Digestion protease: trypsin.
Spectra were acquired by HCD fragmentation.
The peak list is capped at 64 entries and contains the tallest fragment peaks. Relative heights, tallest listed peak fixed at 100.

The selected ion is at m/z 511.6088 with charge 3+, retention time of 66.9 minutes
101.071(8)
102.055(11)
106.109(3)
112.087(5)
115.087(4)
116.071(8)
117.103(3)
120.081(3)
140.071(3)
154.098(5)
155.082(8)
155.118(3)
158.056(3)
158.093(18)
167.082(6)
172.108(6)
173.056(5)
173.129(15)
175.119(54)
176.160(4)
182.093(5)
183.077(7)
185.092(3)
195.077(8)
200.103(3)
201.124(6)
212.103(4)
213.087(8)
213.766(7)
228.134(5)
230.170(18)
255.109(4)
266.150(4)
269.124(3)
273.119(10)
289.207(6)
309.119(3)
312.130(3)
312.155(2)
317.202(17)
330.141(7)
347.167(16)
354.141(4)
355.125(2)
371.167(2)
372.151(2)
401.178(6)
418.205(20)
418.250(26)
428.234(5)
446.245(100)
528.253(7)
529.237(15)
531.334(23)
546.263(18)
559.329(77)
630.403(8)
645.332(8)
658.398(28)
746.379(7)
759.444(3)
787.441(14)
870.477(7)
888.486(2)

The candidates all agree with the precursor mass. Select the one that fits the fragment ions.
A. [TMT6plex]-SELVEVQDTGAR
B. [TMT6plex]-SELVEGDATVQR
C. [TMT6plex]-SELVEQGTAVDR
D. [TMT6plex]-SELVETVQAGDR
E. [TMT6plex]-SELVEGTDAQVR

D, which is [TMT6plex]-SELVETVQAGDR. Count the b and y ions that match: 7 for A, 7 for B, 7 for C, 12 for D and 7 for E.

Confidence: 99%
Identified fragments: y1 (175.12), y3 (347.17), y4 (418.21), y5 (546.26), y6 (645.33), y7 (746.38), b1 (317.20), b2 (446.25), b3 (559.33), b4 (658.40), b5 (787.44), b6 (888.49), y1-NH3 (158.09), y2-NH3 (273.12), y3-NH3 (330.14), y4-NH3 (401.18), y5-H2O (528.25), y5-NH3 (529.24), b2-H2O (428.23), b6-H2O (870.48), a1 (289.21), a2 (418.25), a3 (531.33), a4 (630.40), a5 (759.44), internal QA-CO (172.11), internal GD (173.06), internal TV-CO (173.13), internal QA (200.10), internal TV (201.12), internal VQ (228.13), internal QAGD (372.15), immonium Q (101.07), immonium E (102.06), immonium R-NH3 (112.09), intact tag (230.17)